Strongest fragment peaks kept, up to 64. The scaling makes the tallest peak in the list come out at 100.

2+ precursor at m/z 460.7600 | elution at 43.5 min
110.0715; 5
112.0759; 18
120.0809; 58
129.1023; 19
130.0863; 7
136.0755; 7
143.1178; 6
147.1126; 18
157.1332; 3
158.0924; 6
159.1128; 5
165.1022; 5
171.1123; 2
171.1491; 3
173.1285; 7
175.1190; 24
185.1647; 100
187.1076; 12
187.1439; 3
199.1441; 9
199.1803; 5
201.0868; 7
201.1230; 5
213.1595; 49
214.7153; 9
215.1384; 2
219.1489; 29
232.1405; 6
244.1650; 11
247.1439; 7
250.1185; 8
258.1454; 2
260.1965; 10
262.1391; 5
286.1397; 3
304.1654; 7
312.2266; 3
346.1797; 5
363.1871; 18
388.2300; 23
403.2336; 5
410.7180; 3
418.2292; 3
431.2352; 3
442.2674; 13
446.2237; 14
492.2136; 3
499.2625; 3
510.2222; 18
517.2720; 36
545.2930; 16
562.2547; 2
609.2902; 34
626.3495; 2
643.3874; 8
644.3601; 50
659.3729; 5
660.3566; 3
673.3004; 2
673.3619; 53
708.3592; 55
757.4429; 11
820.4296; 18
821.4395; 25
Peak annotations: y1-H2O = 129.10; y1-NH3 = 130.09; y1 = 147.11; a2 = 185.16; b2 = 213.16; y2 = 262.14; b3 = 312.23; int(VVM(ox)) = 346.18; y3 = 363.19; y4-CH4SO = 446.22; y4-H2O = 492.21; y4 = 510.22; y5-CH4SO = 545.29; y5 = 609.29; y6-CH4SO = 644.36; b6 = 659.37; y6 = 708.36; y7-CH4SO = 757.44; y7 = 821.44
Best match: VLVVM(ox)TDK
Conf.: very strong
Modified residues: oxidation on M5
Elemental formula: C40H73N9O13S
Protein match: Collagen alpha-6(VI) chain (COL6A6, A0A2B4SLF6)
Residues: 771-778
Species: Stylophora pistillata

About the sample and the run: enzyme=trypsin. The mass spectrometer was Q Exactive HF.